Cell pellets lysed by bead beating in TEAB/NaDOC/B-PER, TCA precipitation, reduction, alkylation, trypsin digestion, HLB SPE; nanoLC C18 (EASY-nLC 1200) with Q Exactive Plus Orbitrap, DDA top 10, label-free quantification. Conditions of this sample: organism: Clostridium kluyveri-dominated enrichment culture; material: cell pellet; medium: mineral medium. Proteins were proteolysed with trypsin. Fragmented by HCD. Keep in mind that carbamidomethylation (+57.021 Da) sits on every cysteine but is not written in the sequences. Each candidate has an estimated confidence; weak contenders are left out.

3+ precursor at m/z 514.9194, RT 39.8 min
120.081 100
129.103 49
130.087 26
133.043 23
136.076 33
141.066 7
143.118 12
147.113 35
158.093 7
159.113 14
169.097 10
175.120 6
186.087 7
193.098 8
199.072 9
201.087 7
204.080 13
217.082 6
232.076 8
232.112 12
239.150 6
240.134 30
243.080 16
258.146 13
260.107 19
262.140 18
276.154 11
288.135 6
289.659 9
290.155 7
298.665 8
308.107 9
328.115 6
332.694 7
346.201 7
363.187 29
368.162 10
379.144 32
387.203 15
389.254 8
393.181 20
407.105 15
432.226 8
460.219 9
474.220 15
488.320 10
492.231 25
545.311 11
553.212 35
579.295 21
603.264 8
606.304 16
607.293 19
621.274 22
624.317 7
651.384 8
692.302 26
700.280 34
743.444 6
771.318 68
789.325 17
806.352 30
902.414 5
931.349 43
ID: QKGYFLNAEESEK
Certainty: 0.99
PTMs: none
Theoretical neutral mass: 1541.7362 Da
Mass error: +0.1 ppm
Share of listed intensity explained: 51%
Bonds covered: 8 of 12
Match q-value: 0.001
Observed mass: 1541.736 Da
Peak identities:
* 120.081 = F immonium
* 129.103 = y1-H2O
* 130.087 = y1-NH3
* 136.076 = Y immonium
* 147.113 = y1
* 158.093 = int. NA-CO
* 186.087 = int. NA
* 199.072 = int. ES-H2O
* 201.087 = int. AE
* 217.082 = int. ES
* 239.150 = b2-H2O
* 240.134 = b2-NH3
* 258.146 = y2-H2O
* 276.154 = y2
* 363.187 = y3
* 368.162 = int. GYF
* 460.219 = y8(2+)
* 474.220 = y4-H2O
* 492.231 = y4
* 603.264 = y5-H2O
* 606.304 = b5-H2O
* 607.293 = b5-NH3
* 621.274 = y5
* 624.317 = b5
* 692.302 = y6
* 789.325 = y7-NH3
* 806.352 = y7
* 902.414 = y8-NH3